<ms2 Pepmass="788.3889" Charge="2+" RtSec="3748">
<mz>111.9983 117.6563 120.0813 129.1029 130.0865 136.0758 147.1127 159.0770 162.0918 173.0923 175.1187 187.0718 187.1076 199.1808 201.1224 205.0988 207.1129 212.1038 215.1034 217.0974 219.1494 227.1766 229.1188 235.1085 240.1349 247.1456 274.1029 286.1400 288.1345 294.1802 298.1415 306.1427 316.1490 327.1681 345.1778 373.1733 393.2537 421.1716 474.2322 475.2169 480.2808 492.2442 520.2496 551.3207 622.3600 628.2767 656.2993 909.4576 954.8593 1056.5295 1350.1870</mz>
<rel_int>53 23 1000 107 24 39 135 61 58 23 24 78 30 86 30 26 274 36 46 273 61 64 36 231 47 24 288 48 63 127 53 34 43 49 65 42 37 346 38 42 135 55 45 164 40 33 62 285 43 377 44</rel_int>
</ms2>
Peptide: FSADVFGETAASVFK
Match probability: 99%
Lower-ranked matches: none found
Mods: none
Formula: C73H106N16O23
Calculated monoisotopic mass: 1574.7617 Da
Share of listed intensity explained: 82%
Cleavages seen: 11 of 14
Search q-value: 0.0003
Protein match: Glutamine--fructose-6-phosphate aminotransferase [isomerizing] (glmS, S5ZNS0)
Order taken from the database: F1-S2, G7-T9
Marked peaks: 120.0813 is F immonium, 129.1029 is y1-H2O, 130.0865 is y1-NH3, 147.1127 is y1, 159.0770 is internal-SA, 173.0923 is internal-TA, 187.0718 is internal-AD, 187.1076 is internal-SV, 205.0988 is internal-FG, 207.1129 is a2, 215.1034 is internal-DV, 217.0974 is b2-H2O, 219.1494 is internal-VF-CO, 235.1085 is b2, 247.1456 is internal-VF, 274.1029 is internal-SAD, 286.1400 is internal-ADV, 288.1345 is b3-H2O, 294.1802 is y2, 306.1427 is b3, 373.1733 is internal-SADV, 393.2537 is y3, 421.1716 is b4, 480.2808 is y4, 492.2442 is a5, 520.2496 is b5, 551.3207 is y5, 622.3600 is y6, 909.4576 is y9, 1056.5295 is y10

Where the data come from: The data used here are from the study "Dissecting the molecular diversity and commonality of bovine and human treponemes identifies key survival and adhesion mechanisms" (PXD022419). Experimental condition: organism: Treponema pedis; material: cell pellet. Cleavage enzyme: trypsin. Measured on Q Exactive.